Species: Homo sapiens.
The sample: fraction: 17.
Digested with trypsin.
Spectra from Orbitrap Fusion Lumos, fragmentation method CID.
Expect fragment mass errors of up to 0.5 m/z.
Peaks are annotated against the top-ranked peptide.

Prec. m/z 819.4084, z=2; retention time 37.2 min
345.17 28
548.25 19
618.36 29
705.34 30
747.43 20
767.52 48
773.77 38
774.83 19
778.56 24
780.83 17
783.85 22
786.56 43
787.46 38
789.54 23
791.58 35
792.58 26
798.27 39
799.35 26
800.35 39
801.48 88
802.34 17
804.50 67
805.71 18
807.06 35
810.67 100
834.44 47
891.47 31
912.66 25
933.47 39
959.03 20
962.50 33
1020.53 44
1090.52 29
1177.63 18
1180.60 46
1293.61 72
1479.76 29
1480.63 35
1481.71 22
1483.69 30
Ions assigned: [(548.25, "y5+"), (747.43, "y7+ +AQ"), (834.44, "y8+ +S"), (933.47, "y9+ +V"), (1020.53, "y10+ +S"), (1180.60, "y11+ +C(+57.02)"), (1293.61, "y12+ +L"), (345.17, "b1+ +(+229.16)-D"), (618.36, "b3+ +LC(+57.02)"), (705.34, "b4+ +S"), (804.50, "b5+ +V"), (891.47, "b6+ +S"), (962.50, "b7+ +A"), (1090.52, "b8+ +Q"), (1177.63, "b9+ +S"), (810.67, "parent-H2O++")]
What it could be:
  (+229.16)-DLC(+57.02)SVSAQSAQSR: very high
Mods: a TMT 6/10/11-plex tag on the N-terminus and carbamidomethylation on C3 | Chemical formula: C62[13C]4H113N20[15N]O25S | Mass error: -1.2 ppm | Matched intensity: 46% | Bond coverage: 9 of 12 | Organism: Homo sapiens | Precursor neutral mass: 1636.802 Da | Residues whose order the peaks leave open: A10-R13